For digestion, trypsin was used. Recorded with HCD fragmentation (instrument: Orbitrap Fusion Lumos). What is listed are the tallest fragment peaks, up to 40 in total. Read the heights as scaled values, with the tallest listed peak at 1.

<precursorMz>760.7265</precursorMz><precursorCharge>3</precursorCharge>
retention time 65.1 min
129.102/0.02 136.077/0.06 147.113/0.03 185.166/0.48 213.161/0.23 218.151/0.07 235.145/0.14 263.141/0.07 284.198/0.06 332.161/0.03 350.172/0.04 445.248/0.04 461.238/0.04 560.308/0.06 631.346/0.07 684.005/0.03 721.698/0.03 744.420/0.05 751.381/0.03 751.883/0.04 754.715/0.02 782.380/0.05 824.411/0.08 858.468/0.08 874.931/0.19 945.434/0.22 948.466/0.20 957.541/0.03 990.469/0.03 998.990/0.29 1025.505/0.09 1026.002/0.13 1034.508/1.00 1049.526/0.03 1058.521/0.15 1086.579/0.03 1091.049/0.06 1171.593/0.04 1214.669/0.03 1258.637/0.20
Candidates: {"VIATFTC(cam)SGEKEVNLAVQDAK": "99%"}
Modifications: carbamidomethylation on C7; Precursor error: +4.8 ppm; Explained intensity: 78%; Bonds covered: 15 of 20; Order taken from the database: C7-E10, N14-L15, Q18-D19
Peak assignments: [(129.102, "y1-H2O"), (147.113, "y1"), (185.166, "a2"), (213.161, "b2"), (218.151, "y2"), (284.198, "b3"), (332.161, "TFT-H2O internal"), (350.172, "TFT internal"), (461.238, "y4"), (560.308, "y5"), (631.346, "y6"), (754.715, "prec-H2O^3"), (824.411, "y15^2"), (858.468, "y8"), (874.931, "y16^2"), (948.466, "y17^2"), (957.541, "y9"), (990.469, "y18-NH3^2"), (998.990, "y18^2"), (1025.505, "y19-H2O^2"), (1026.002, "y19-NH3^2"), (1034.508, "y19^2"), (1058.521, "b20-H2O^2"), (1086.579, "y10"), (1091.049, "y20^2"), (1214.669, "y11")]